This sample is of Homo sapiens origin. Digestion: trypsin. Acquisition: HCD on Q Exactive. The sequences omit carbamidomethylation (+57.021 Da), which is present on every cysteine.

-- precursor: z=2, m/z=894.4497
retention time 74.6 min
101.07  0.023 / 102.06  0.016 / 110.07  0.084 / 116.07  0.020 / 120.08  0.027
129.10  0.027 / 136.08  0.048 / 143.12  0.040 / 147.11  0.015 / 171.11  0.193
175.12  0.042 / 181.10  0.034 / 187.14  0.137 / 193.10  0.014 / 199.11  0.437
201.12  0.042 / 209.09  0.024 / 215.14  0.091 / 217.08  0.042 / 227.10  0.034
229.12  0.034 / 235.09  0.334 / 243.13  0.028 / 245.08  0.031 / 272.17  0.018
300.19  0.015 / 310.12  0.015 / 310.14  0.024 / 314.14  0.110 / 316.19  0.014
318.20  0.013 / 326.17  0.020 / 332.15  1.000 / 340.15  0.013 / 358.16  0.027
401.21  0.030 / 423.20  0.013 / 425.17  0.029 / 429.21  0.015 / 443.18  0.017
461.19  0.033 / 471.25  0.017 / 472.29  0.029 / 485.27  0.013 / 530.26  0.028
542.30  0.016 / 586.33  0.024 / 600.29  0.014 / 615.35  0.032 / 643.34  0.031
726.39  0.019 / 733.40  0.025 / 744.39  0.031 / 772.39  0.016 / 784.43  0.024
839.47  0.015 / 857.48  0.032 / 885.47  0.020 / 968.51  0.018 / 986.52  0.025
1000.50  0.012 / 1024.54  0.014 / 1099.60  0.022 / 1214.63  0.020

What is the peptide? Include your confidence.
TLTGK[GG]EIEIDIEPTD (0.99)

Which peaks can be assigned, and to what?
102.06 imm(E) | 171.11 int. PT-CO | 181.10 int. PT-H2O | 187.14 a2 | 199.11 int. PT | 201.12 int. ID-CO | 209.09 int. EP-H2O | 215.14 b2 | 217.08 y2-H2O | 227.10 int. EP | 229.12 int. ID | 235.09 y2 | 243.13 int. EI | 314.14 y3-H2O | 316.19 b3 | 332.15 y3 | 340.15 int. EID-H2O | 358.16 int. EID | 401.21 int. TGK[GG] | 429.21 int. GK[GG]E | 443.18 y4-H2O | 461.19 y4 | 471.25 int. IEID | 485.27 int. K[GG]EI | 530.26 int. TGK[GG]E | 542.30 int. GK[GG]EI | 615.35 b5 | 744.39 b6 | 839.47 b7-H2O | 857.48 b7 | 968.51 b8-H2O | 986.52 b8 | 1099.60 b9 | 1214.63 b10